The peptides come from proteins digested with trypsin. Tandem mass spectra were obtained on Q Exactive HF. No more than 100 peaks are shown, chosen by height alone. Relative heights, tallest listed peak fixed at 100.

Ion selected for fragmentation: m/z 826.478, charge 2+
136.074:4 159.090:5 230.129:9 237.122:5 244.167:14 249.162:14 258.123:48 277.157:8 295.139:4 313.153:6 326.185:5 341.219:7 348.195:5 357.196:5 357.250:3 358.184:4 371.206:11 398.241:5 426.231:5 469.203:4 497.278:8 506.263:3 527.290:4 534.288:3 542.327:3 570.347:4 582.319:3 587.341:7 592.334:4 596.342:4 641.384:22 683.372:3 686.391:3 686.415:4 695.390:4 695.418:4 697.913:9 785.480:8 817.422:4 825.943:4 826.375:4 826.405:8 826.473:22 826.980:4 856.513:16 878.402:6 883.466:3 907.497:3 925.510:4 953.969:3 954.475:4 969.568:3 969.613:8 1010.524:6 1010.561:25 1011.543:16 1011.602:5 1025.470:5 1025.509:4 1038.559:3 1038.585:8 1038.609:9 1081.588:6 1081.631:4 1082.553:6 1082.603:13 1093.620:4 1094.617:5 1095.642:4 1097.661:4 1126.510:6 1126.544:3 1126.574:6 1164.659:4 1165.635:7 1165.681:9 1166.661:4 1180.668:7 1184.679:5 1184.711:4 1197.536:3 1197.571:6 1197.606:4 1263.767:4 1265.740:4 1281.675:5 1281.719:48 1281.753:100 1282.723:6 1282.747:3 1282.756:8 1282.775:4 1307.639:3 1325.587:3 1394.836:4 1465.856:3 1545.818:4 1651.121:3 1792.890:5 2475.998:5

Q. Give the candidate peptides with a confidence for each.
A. WAIPSQIAVVTEIPK (confidence 0.99)

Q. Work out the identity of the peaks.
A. 159.090 = immonium W, 230.129 = a2, 244.167 = y2, 258.123 = b2, 295.139 = int. PSQ-H2O, 313.153 = int. PSQ, 357.250 = y3, 371.206 = b3, 497.278 = int. PSQIA, 587.341 = y5, 596.342 = int. PSQIAV, 641.384 = y12^2, 686.415 = y6, 697.913 = y13^2, 785.480 = y7, 826.473 = p^2, 826.980 = p^2 M+1, 856.513 = y8, 969.613 = y9, 1097.661 = y10, 1166.661 = b11, 1184.679 = y11, 1281.753 = y12, 1282.747 = y12 M+1, 1282.756 = y12 M+1, 1394.836 = y13, 1465.856 = y14

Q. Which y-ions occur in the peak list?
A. y2, y3, y5, y6, y7, y8, y9, y10, y11, y12, y13 and y14.